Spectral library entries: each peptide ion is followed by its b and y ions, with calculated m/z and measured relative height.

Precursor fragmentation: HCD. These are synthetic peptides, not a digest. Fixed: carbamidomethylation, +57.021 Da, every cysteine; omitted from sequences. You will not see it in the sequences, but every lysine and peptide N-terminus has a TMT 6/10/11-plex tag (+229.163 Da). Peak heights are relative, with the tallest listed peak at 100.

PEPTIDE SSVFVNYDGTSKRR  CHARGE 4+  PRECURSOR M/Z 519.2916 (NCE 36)
(175.12 23) [y1]
(311.86 46) [y6^3]
(317.20 3) [b1]
(350.21 2) [y7^3]
(388.26 1) [y4^2]
(404.23 27) [b2]
(404.56 8) [y8^3]
(438.78 2) [y5^2]
(442.58 11) [y9^3]
(467.29 55) [y6^2]
(475.60 7) [y10^3]
(503.30 100) [b3]
(524.62 4) [y11^3]
(524.81 31) [y7^2]
(606.34 25) [y8^2]
(634.02 2) [b13^3]
(650.37 85) [b4]
(663.36 50) [y9^2]
(712.89 14) [y10^2]
(749.44 13) [b5]
(786.43 4) [y11^2]
(863.48 8) [b6]
(1141.57 3) [b8]

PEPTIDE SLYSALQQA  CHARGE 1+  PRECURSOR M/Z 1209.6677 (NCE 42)
(317.20 100) [b1]
(346.17 2) [y3]
(430.29 75) [b2]
(593.35 63) [b3]
(680.38 65) [b4]
(751.42 21) [b5]
(864.50 4) [b6]

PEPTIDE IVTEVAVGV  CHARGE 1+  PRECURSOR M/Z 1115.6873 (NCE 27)
(343.25 11) [b1]
(442.32 15) [b2]
(543.37 9) [b3]
(672.41 34) [b4]
(771.48 56) [b5]
(842.52 78) [b6]
(941.59 100) [b7]
(998.61 19) [b8]

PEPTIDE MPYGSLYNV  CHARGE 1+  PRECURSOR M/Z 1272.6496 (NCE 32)
(232.13 3) [y2]
(361.21 100) [b1]
(395.19 2) [y3]
(458.26 11) [b2]
(621.33 25) [b3]
(678.35 24) [b4]
(765.38 53) [b5]
(878.46 41) [b6]
(912.45 31) [y8]
(1041.53 24) [b7]
(1155.57 16) [b8]

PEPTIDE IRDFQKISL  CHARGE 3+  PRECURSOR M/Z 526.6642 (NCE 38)
(132.10 19) [y1]
(219.13 49) [y2]
(250.18 14) [b2^2]
(307.69 100) [b3^2]
(332.22 4) [y3]
(343.25 9) [b1]
(381.23 9) [b4^2]
(445.26 13) [b5^2]
(499.36 3) [b2]
(614.38 14) [b3]
(618.37 14) [y8^2]
(623.89 26) [b6^2]
(680.43 7) [b7^2]
(689.48 25) [y4]
(761.45 7) [b4]
(817.53 7) [y5]
(889.51 13) [b5]
(964.60 16) [y6]
(1079.63 3) [y7]

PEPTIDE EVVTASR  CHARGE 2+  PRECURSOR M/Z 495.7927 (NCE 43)
(175.12 100) [y1]
(359.21 63) [b1]
(434.24 18) [y4]
(458.28 79) [b2]
(533.30 18) [y5]
(557.35 69) [b3]
(632.37 38) [y6]
(658.40 37) [b4]
(729.43 19) [b5]

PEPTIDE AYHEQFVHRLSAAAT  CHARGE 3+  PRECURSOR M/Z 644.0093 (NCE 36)
(120.07 82) [y1]
(191.10 21) [y2]
(301.17 49) [b3^2]
(301.21 40) [b1]
(345.20 9) [y7^2]
(365.69 57) [b4^2]
(429.72 100) [b5^2]
(463.26 6) [y9^2]
(464.27 95) [b2]
(503.25 24) [b6^2]
(533.29 19) [y6]
(601.33 58) [b3]
(621.32 8) [b8^2]
(699.37 13) [b9^2]
(730.37 38) [b4]
(799.43 23) [b11^2]
(826.45 49) [y8]
(834.94 37) [b12^2]
(858.43 13) [b5]
(870.46 24) [b13^2]
(925.52 17) [y9]
(1005.50 10) [b6]
(1072.59 19) [y10]
(1104.57 8) [b7]

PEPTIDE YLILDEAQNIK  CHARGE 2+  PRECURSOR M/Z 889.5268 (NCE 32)
(376.28 89) [y1]
(393.23 89) [b1]
(489.36 29) [y2]
(506.32 100) [b2]
(603.40 34) [y3]
(619.40 91) [b3]
(731.46 26) [y4]
(732.49 46) [b4]
(802.50 34) [y5]
(847.51 80) [b5]
(931.54 57) [y6]
(976.56 31) [b6]
(1046.57 43) [y7]
(1047.59 40) [b7]
(1159.65 54) [y8]
(1175.65 14) [b8]
(1272.74 29) [y9]
(1289.69 17) [b9]
(1385.82 23) [y10]
(1402.78 14) [b10]

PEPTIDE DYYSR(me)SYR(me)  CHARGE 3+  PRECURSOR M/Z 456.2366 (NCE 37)
(189.13 58) [y1]
(305.18 5) [y4^2]
(345.20 72) [b1]
(348.69 7) [y5^2]
(352.20 19) [y2]
(430.22 9) [y6^2]
(439.23 65) [y3]
(464.74 9) [b5^2]
(508.26 92) [b2]
(511.76 100) [y7^2]
(589.79 8) [b7^2]
(671.32 23) [b3]
(758.36 8) [b4]